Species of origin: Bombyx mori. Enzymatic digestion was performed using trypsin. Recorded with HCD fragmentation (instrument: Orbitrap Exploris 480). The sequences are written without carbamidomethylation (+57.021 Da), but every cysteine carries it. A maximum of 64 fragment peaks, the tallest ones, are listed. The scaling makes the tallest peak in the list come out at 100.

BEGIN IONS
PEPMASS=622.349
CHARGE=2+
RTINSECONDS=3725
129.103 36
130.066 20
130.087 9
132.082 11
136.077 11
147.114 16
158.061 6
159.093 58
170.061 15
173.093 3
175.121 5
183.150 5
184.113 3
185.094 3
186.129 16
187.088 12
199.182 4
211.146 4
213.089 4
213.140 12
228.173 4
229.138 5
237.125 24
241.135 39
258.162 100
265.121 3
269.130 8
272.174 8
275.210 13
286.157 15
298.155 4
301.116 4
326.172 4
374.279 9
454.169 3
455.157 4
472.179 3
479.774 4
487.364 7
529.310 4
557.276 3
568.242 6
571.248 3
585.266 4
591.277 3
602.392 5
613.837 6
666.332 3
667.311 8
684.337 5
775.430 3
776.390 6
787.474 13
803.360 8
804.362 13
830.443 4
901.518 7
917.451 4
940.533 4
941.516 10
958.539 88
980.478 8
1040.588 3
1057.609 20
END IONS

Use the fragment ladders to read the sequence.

Precursor m/z 622.349 at 2+ works out to 1242.683 Da neutral mass.

Here is the y series, read from the C-terminus and starting from water plus a proton (19.018):
y1 147.114: +128.096 = K
y2 275.210: +128.096 = K
y3 374.279: +99.069 = V
y4 487.364: +113.085 = L/I
y5 602.392: +115.028 = D
y7 787.474: +185.082 = possibly A + N, or G + Q (order not shown)
y8 901.518: +114.044 = N
y9 958.539: +57.021 = G
y10 1057.609: +99.070 = V
Subtracting the last y ion from MH+: 186.08 = W

From these steps alone: WVGN(185.082 Da)DLVKK. L is written for L/I.

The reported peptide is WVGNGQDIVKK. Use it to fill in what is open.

The gap of 185.082 is GQ, calculated 185.080.
Total: 1242.672 Da calculated, 1242.683 Da from the precursor.

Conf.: 99%
What each peak is:
129.103 y1-18
130.087 y1-17
147.114 y1
159.093 imm. W
228.173 VK internal
258.162 a2
275.210 y2
286.157 b2
301.116 GQD internal
374.279 y3
479.774 y9^2
487.364 y4
529.310 y10^2
602.392 y5
613.837 precursor-17^2
787.474 y7
901.518 y8
940.533 y9-18
941.516 y9-17
958.539 y9
1040.588 y10-17
1057.609 y10